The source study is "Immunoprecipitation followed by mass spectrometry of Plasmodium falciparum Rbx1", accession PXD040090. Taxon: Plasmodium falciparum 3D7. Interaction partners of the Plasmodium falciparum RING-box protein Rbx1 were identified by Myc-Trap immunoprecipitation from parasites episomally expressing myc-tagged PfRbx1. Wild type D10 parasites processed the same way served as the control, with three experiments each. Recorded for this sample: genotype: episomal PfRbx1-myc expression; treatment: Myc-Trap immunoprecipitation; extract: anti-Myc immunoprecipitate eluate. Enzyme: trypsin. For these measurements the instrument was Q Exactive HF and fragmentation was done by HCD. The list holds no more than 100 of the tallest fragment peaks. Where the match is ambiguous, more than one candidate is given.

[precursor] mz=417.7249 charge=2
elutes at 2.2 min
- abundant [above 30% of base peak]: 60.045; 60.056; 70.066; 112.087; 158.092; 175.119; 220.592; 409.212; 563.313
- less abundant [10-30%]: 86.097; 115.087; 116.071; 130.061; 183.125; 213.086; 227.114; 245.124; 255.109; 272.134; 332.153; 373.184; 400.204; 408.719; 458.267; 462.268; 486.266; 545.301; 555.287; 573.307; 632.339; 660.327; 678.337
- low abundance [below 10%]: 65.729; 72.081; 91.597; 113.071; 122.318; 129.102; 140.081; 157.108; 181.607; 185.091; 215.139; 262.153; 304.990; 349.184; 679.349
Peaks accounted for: y1 = 175.119 | precursor-NH3++ = 409.212 | immonium R-NH3 = 112.087 | y1-NH3 = 158.092 | y5 = 563.313 | immonium S = 60.045 | y6 = 678.337 | y2-NH3 = 245.124 | b2-NH3 = 255.109 | b2 = 272.134 | b3 = 373.184 | y5-H2O = 545.301 | y4 = 462.268 | precursor-H2O++ = 408.719 | immonium L/I = 86.097 | b4 = 486.266 | b5 = 573.307 | a6 = 632.339 | b5-H2O = 555.287 | b6 = 660.327 | y3-NH3 = 332.153 | y3 = 349.184 | y1-H2O = 157.108 | internal TL = 215.139 | y2 = 262.153
Peptide: RDTLSSR
Estimated confidence: 0.99
Elemental formula: C32H59N13O13 | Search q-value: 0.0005 | Source protein: Histone H2B (PF3D7_1105100, Q8IIV1) | Protein positions: 79-85 | Species: Plasmodium falciparum | Neutral mass: 833.435 Da